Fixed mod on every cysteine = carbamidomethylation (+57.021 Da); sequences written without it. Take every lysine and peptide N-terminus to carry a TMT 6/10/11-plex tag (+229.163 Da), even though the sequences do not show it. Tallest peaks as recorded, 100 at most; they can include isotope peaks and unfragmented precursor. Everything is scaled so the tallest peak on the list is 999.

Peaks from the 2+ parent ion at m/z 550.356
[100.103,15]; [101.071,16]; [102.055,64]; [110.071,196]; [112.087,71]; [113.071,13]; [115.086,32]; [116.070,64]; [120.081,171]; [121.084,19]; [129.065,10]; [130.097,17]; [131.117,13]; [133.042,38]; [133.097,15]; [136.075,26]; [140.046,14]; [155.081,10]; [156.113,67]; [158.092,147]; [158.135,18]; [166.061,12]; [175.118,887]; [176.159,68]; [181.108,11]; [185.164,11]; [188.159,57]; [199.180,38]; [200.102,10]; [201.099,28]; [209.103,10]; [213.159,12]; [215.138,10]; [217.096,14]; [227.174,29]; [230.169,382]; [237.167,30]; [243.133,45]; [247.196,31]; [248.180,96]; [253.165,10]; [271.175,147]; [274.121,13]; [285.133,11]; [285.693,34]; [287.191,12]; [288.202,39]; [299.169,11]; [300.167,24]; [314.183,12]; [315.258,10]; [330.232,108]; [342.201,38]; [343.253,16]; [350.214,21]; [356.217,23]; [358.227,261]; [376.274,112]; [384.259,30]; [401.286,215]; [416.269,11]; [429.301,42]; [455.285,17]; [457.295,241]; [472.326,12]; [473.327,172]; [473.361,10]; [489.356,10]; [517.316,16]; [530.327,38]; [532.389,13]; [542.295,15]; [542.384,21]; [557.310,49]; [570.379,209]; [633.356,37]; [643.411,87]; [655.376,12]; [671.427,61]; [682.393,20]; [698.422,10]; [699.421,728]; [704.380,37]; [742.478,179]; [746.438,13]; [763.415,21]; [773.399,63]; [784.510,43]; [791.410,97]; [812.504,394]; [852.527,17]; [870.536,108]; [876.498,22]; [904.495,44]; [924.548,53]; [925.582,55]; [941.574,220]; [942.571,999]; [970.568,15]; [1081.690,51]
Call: QVLELLR
Probability correct: 99%
Runners-up: none found
Mods: only the fixed ones
Theoretical neutral mass: 1098.6964 Da
Matched intensity: 57%
Bonds covered: 6 of 6
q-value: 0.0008
Residues the ladder does not order: none
Explained peaks: 175.118 -> y1, 699.421 -> b4, 812.504 -> b5, 230.169 -> cleaved tag, 358.227 -> b1, 457.295 -> b2, 401.286 -> y3, 570.379 -> b3, 742.478 -> y6, 158.092 -> y1-NH3, 271.175 -> y2-NH3, 330.232 -> a1, 643.411 -> y5, 112.087 -> imm. R-NH3, 102.055 -> imm. E, 671.427 -> a4, 925.582 -> b6, 243.133 -> internal-LE, 784.510 -> a5, 429.301 -> a2, 288.202 -> y2, 342.201 -> internal-VLE, 199.180 -> internal-LL-CO, 530.327 -> y4, 384.259 -> y3-NH3, 227.174 -> internal-LL, 356.217 -> internal-LEL, 542.384 -> a3, 682.393 -> b4-NH3, 455.285 -> internal-VLEL, 101.071 -> imm. Q, 213.159 -> internal-VL, 185.164 -> internal-VL-CO, 215.138 -> internal-LE-CO

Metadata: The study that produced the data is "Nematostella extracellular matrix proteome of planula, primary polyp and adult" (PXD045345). Organism(s): Nematostella vectensis. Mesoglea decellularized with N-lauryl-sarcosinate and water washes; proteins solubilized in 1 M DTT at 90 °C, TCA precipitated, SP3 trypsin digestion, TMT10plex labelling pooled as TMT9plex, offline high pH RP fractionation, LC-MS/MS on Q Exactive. Recorded for this sample: material: decellularized mesoglea (extracellular matrix). enzyme=trypsin. Instrument: Q Exactive.